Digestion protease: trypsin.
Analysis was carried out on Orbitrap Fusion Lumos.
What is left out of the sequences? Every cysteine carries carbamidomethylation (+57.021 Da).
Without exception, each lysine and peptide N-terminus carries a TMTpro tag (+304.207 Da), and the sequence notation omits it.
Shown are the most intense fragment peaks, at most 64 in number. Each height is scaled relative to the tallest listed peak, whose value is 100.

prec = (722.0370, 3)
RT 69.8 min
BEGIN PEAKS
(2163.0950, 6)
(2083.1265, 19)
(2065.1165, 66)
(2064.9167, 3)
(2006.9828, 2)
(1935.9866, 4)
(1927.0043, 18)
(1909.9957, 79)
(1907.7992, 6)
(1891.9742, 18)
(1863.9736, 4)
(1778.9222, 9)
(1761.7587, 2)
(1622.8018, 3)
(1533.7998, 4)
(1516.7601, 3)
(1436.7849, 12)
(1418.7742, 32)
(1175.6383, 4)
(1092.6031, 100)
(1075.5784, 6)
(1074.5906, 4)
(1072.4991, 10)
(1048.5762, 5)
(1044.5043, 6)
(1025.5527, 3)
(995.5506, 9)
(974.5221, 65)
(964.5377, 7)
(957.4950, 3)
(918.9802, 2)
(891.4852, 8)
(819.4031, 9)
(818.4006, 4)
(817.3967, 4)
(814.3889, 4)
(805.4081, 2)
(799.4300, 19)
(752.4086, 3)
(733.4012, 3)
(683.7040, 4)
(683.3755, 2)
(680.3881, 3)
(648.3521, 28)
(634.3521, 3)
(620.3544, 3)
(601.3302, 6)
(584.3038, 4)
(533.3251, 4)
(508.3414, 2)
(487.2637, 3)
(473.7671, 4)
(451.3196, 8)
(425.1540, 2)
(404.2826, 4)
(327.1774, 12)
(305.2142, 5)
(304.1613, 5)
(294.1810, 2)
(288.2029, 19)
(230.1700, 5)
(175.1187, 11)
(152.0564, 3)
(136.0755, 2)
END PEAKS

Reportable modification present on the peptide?
Yes, report phosphorylation on T6.

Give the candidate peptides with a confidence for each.
VEDSRT(ph)PPVPTPSEIR
Match probability: 95%

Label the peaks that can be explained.
1092.6031 [y10]; 974.5221 [b6-H3PO4]; 1418.7742 [y13-H3PO4]; 648.3521 [b3]; 288.2029 [y2]; 799.4300 [y7]; 175.1187 [y1]; 1072.4991 [b6]; 995.5506 [y9]; 1778.9222 [b14-H3PO4]; 891.4852 [b5]; 1075.5784 [y10-NH3]; 601.3302 [y5]; 1044.5043 [a6]; 305.2142 [whole tag]; 404.2826 [b1]; 1533.7998 [y14-H3PO4]; 1175.6383 [y11-H3PO4]; 584.3038 [y5-NH3]; 533.3251 [b2]; 1074.5906 [y10-H2O]; 634.3521 [b9-H3PO4++]; 1516.7601 [y13]; 620.3544 [a3]; 733.4012 [b11-H3PO4++]; 294.1810 [internal-PPV]; 425.1540 [internal-SRT(ph)]

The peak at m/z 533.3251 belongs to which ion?
The ion b2 gives the peak at m/z 533.3251; it corresponds to the first 2 residues (VE), charge 1+.

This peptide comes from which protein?
Nucleolar protein 1 (Nop2, E9QN31), residues 702 to 717.

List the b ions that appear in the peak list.
b1, b2, b3, b5 and b6.

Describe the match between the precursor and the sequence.
Calculated m/z 722.0372 implies an error of -0.3 ppm.